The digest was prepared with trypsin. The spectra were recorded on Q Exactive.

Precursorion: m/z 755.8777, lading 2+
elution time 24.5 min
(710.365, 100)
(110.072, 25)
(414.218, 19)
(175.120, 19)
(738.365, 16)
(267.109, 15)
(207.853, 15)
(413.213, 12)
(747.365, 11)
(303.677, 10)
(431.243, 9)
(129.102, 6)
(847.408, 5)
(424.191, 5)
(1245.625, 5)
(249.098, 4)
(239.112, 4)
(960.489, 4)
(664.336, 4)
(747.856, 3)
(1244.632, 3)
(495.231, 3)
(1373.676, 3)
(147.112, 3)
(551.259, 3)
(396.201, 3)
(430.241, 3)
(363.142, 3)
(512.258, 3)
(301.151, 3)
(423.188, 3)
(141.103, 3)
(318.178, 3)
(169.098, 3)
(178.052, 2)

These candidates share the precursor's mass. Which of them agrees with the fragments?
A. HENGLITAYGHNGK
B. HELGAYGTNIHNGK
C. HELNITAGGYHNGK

Choice A (HENGLITAYGHNGK). For the b and y ions, the match counts are 10 for A, 5 for B and 5 for C.

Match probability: 99%
Ion assignments: {"Imm-H": 110.072, "y1-H2O": 129.102, "y1": 147.112, "a2": 239.112, "b2-H2O": 249.098, "b2": 267.109, "y3-NH3": 301.151, "y3": 318.178, "b3-H2O": 363.142, "y5-NH3": 495.231, "y5": 512.258, "b5": 551.259, "b6": 664.336, "parent-NH3++": 747.365, "y8": 847.408, "y9": 960.489, "y12": 1244.632, "y12 isotope": 1245.625, "y13": 1373.676}